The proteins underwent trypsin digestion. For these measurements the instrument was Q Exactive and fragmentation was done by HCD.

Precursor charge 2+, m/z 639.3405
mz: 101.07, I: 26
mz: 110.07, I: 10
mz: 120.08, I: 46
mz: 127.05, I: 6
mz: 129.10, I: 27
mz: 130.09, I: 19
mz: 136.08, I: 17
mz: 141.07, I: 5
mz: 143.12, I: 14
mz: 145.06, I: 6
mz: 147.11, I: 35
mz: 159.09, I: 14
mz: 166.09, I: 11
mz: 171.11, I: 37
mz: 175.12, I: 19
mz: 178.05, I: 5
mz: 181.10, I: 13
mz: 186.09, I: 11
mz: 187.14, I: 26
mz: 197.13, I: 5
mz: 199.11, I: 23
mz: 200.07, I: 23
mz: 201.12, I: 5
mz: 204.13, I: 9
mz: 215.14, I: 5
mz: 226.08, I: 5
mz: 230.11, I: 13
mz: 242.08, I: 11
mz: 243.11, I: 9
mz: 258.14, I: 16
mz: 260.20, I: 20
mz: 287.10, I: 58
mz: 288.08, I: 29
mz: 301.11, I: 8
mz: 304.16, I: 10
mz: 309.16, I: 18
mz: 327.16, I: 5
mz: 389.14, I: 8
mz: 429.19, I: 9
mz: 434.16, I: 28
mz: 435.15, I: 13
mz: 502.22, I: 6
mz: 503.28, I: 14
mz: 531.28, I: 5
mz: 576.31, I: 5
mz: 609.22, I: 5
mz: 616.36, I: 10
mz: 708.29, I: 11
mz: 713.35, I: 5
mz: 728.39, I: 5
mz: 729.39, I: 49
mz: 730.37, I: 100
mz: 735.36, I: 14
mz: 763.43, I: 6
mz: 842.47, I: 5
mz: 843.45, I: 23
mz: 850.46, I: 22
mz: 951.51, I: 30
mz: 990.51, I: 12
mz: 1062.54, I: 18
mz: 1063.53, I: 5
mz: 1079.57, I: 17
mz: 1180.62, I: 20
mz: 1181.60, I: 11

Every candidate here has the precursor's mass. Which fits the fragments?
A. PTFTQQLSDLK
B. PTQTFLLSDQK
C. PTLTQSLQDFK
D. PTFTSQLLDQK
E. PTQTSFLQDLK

It's E: PTQTSFLQDLK. Looking at matched b and y ions, we get 5 for A, 7 for B, 4 for C, 6 for D and 11 for E.

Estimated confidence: 99%
What each peak is: 101.07 = imm(Q), 120.08 = imm(F), 129.10 = y1-H2O, 130.09 = y1-NH3, 147.11 = y1, 171.11 = a2, 181.10 = b2-H2O, 199.11 = b2, 260.20 = y2, 309.16 = b3-H2O, 327.16 = b3, 503.28 = y4, 531.28 = y9-H2O 2+, 616.36 = y5, 763.43 = y6, 850.46 = y7, 951.51 = y8, 1062.54 = y9-NH3, 1079.57 = y9, 1180.62 = y10